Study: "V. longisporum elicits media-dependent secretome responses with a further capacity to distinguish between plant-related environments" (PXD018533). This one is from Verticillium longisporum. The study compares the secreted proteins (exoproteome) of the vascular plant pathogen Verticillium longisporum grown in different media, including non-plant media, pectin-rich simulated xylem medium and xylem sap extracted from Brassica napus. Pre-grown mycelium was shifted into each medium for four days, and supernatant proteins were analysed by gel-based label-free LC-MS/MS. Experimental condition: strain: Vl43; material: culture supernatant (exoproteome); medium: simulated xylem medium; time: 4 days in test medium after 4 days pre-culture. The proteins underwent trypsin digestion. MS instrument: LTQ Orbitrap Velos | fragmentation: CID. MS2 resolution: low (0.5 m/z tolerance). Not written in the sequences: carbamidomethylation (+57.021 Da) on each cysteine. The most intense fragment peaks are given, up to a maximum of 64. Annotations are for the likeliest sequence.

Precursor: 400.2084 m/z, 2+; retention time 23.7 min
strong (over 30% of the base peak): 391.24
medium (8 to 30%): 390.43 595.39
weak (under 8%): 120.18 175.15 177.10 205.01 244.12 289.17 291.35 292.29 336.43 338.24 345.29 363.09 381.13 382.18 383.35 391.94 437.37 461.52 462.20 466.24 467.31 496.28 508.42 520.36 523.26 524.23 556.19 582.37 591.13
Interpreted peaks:
338.24,y2
437.37,y3
508.42,y4
595.39,y5
205.01,b2
363.09,b4
289.17,y5-H2O 2+
177.10,a2
391.24,precursor-H2O 2+
Sequence: GFSAVYR (firm, 98%)
Modified residues: none | Chemical formula: C37H54N10O10 | Monoisotopic mass: 798.4024 Da | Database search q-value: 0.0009